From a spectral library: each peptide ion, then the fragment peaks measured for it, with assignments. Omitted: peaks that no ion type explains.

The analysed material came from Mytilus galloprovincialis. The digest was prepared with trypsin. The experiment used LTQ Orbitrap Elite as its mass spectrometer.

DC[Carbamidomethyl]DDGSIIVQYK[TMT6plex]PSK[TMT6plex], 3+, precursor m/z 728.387
```text
133.043, 135 = Imm-C(cam)
230.170, 1000 = cleaved tag
248.070, 171 = a2
260.089, 88 = internal DGS
276.065, 295 = b2
288.083, 106 = internal DDG
375.115, 167 = internal DDGS
376.276, 216 = y1
391.091, 226 = b3
560.360, 984 = y3
632.162, 97 = b6-H2O
917.615, 102 = y4
1080.681, 140 = y5
1208.740, 149 = y6
```
ID confidence: 0.99